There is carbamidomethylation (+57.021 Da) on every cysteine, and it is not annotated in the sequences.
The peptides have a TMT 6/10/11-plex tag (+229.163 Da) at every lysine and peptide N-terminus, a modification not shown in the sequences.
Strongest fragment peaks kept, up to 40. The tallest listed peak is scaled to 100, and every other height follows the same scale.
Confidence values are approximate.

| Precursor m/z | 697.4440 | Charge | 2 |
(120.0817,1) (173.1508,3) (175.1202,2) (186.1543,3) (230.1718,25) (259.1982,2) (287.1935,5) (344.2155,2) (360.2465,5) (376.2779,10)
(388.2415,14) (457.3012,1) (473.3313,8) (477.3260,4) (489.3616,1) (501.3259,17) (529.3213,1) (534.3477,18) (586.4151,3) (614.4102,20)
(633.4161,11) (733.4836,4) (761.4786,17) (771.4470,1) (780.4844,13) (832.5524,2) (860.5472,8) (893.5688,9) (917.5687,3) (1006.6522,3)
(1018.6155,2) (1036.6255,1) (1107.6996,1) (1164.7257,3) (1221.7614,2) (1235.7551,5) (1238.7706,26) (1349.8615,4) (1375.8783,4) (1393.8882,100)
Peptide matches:
#1 GTILFVGTK, 0.99
Theoretical neutral mass: 1392.8746 Da | Precursor error: -0.8 ppm | Cleavages seen: 8 of 8 | From protein: Small ribosomal subunit protein uS2 (rpsB, Q0KA16) | Residues: 64-72 | Measured neutral mass: 1392.873 Da
Fragment ions:
(120.0817,1)(imm. F) (173.1508,3)(?) (175.1202,2)(?) (186.1543,3)(?) (230.1718,25)(tag ion) (259.1982,2)(a1) (287.1935,5)(b1) (344.2155,2)(?) (360.2465,5)(a2) (376.2779,10)(y1)
(388.2415,14)(b2) (457.3012,1)(?) (473.3313,8)(a3) (477.3260,4)(y2) (489.3616,1)(?) (501.3259,17)(b3) (529.3213,1)(?) (534.3477,18)(y3) (586.4151,3)(a4) (614.4102,20)(b4)
(633.4161,11)(y4) (733.4836,4)(a5) (761.4786,17)(b5) (771.4470,1)(?) (780.4844,13)(y5) (832.5524,2)(a6) (860.5472,8)(b6) (893.5688,9)(y6) (917.5687,3)(b7) (1006.6522,3)(y7)
(1018.6155,2)(b8) (1036.6255,1)(?) (1107.6996,1)(y8) (1164.7257,3)(?) (1221.7614,2)(?) (1235.7551,5)(?) (1238.7706,26)(?) (1349.8615,4)(?) (1375.8783,4)(?) (1393.8882,100)(p)

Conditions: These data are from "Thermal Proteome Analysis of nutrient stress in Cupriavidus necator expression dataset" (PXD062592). Species of origin: Cupriavidus necator H16. Sample details: strain: H16; material: cells. Proteolysis: trypsin. Acquisition was done on Q Exactive. Fragment peaks have been charge-reduced to 1+ wherever their charge could be determined.